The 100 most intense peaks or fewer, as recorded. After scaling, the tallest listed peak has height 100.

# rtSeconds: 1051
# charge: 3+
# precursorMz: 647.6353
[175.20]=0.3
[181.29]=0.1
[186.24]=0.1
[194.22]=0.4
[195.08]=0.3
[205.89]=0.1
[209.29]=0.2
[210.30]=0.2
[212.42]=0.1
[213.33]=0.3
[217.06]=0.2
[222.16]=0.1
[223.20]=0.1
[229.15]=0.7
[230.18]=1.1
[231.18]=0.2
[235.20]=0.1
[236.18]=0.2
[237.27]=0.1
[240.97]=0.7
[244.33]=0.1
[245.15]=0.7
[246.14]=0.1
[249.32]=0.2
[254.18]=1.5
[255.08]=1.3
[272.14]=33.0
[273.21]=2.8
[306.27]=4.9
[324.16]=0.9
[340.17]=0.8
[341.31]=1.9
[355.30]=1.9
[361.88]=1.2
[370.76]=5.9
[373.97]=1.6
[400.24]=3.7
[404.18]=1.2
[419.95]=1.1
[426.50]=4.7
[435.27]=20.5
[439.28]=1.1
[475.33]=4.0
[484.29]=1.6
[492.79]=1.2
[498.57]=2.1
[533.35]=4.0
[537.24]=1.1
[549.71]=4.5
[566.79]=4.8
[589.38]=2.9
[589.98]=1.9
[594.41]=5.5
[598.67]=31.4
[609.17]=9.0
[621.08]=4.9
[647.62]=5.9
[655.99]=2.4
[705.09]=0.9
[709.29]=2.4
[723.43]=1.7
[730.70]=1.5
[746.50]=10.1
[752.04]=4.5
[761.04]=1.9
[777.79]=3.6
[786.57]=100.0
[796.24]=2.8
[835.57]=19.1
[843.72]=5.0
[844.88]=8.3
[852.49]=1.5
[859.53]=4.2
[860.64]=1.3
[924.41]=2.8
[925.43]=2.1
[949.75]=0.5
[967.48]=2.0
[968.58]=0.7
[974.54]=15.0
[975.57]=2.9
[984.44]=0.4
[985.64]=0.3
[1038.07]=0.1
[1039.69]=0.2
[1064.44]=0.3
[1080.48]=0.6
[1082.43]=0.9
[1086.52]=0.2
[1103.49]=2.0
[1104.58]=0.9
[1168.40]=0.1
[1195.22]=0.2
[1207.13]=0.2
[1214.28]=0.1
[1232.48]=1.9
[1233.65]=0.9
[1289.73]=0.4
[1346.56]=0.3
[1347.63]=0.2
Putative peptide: [+229.1629]-SSENVLDEEGGRS[+79.9663]PR 0.99
PTMs: a TMT 6/10/11-plex tag on the N-terminus and phosphorylation on S13; Chemical formula: C72[13C]4H127N23[15N]O33P; Mass error: +0.1 ppm; Cleavages seen: 8 of 14; Protein match: Microtubule-associated serine/threonine-protein kinase 3 (MAST3, O60307); Taxon: Homo sapiens; Order not fixed by the main ion series: S1-E3, N4-V5, G10-R12, P14-R15
Explained peaks:
y2	272.14
y6-H3PO4²⁺	306.27
y7-H3PO4²⁺	370.76
y8-H3PO4²⁺	435.27
y8-H2O²⁺	475.33
b3	533.35
y10-H2O²⁺	589.38
y10²⁺	598.67
y12-H3PO4²⁺	655.99
y6	709.29
b5	746.50
b12²⁺	752.04
b13-H3PO4²⁺	786.57
b13²⁺	835.57
b6	859.53
b6 iso1	860.64
y8	967.48
y8 iso1	968.58
b7	974.54
b7 iso1	975.57
b8	1103.49
b8 iso1	1104.58

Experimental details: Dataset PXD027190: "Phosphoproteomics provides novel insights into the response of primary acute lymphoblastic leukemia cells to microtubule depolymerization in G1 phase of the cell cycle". The sample is from Homo sapiens. The study asks which protein expression and phosphorylation changes follow microtubule depolymerization by vincristine in G1-phase primary acute lymphoblastic leukemia cells. Elutriated G1 cells were treated with vehicle or vincristine for 12 h, with or without palbociclib pretreatment to block death induction, in biological triplicate and measured by TMT-multiplexed phosphoproteomics and total proteomics. Proteins were digested with trypsin. The spectra were recorded on Orbitrap Fusion Lumos. Expect fragment mass errors of up to 0.5 m/z.